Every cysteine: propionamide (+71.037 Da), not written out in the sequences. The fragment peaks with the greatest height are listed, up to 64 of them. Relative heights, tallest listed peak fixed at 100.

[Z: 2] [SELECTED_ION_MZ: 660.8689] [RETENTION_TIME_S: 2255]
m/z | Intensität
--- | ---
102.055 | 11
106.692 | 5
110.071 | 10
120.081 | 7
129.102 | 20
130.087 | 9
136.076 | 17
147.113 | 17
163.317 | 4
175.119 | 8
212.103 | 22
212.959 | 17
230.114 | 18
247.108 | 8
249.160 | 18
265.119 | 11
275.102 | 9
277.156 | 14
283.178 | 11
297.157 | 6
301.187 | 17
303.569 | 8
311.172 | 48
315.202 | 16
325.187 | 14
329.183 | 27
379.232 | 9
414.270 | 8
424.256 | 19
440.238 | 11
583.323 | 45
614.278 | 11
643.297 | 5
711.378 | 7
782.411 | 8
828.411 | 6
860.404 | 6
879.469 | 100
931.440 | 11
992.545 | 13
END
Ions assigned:
147.11 y1+ +K
301.19 y3+ +PG
583.32 y7+
711.38 y9+ +GA
782.41 y10+ +A
879.47 y11+ +P
440.24 y11++
992.55 y12+ +L
230.11 b3+ +GAT
329.18 b4+ +V
129.10 y1-H2O+
130.09 y1-NH3+
283.18 y3-H2O+
212.10 b3-H2O+
311.17 b4-H2O+
424.26 b5-H2O+
297.16 internal PAGA
Top candidate: GATVLPAGAPGAGPGK
Probability: 99%
Other candidates: -
PTMs: none | Elemental formula: C58H97N17O18 | Calculated mass: 1319.7197 Da | Error: +2.6 ppm | Share of listed intensity explained: 63% | Bonds covered: 8 of 15 | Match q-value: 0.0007 | Source protein: Oxysterol-binding protein (OSBP, E1BPW1) | Observed mass: 1319.723 Da | Residues the ladder does not order: G1-T3, G8-A9, P10-G13, P14-G15

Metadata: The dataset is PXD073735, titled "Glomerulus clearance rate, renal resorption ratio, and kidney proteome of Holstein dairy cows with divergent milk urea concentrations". The specimen is from Bos taurus. Sample conditions: strain: German Holstein; material: kidney cortex and medulla; medium: total mixed ration, 15% crude protein. The protease used was trypsin. The data come from Q Exactive HF.